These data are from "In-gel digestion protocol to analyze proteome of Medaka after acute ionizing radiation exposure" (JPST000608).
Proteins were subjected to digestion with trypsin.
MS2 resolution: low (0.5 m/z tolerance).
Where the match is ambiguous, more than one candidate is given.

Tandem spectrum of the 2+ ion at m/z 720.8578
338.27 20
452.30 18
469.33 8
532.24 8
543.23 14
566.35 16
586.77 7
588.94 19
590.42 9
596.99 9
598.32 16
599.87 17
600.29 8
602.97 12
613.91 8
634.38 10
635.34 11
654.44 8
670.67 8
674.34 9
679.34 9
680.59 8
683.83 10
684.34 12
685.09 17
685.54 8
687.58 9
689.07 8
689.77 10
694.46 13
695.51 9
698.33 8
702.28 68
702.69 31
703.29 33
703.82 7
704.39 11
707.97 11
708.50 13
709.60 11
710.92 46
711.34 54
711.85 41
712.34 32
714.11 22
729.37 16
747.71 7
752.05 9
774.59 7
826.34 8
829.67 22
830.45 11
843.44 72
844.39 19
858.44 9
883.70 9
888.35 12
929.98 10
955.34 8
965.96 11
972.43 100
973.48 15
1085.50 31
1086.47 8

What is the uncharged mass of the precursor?
Multiplying (m/z − 1.00728) by 2 gives a neutral mass of 1439.701 Da.

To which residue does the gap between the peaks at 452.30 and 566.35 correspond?
Here the gap is 114.05, a match for asparagine (N) with its residue mass of 114.04.

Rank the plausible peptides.
ELLLENYNNYR
Assignment confidence: secure, 99%

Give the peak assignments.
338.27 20 y2 or b3-H2O
452.30 18 y3
469.33 8 b4
532.24 8 n/a
543.23 14 n/a
566.35 16 y4
586.77 7 n/a
588.94 19 n/a
590.42 9 n/a
596.99 9 n/a
598.32 16 b5
599.87 17 y9++
600.29 8 n/a
602.97 12 n/a
613.91 8 n/a
634.38 10 n/a
635.34 11 n/a
654.44 8 n/a
670.67 8 n/a
674.34 9 n/a
679.34 9 n/a
680.59 8 n/a
683.83 10 n/a
684.34 12 n/a
685.09 17 n/a
685.54 8 n/a
687.58 9 n/a
689.07 8 n/a
689.77 10 n/a
694.46 13 b6-H2O
695.51 9 n/a
698.33 8 n/a
702.28 68 n/a
702.69 31 n/a
703.29 33 n/a
703.82 7 n/a
704.39 11 n/a
707.97 11 n/a
708.50 13 n/a
709.60 11 n/a
710.92 46 n/a
711.34 54 n/a
711.85 41 n/a
712.34 32 n/a
714.11 22 n/a
729.37 16 y5
747.71 7 n/a
752.05 9 n/a
774.59 7 n/a
826.34 8 y6-NH3
829.67 22 n/a
830.45 11 n/a
843.44 72 y6
844.39 19 y6 isotope
858.44 9 b7-NH3
883.70 9 n/a
888.35 12 n/a
929.98 10 n/a
955.34 8 n/a
965.96 11 n/a
972.43 100 y7
973.48 15 y7 isotope
1085.50 31 y8
1086.47 8 n/a

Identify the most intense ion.
The ion at m/z 972.43 is y7, corresponding to the last 7 residues (ENYNNYR), charge 1+.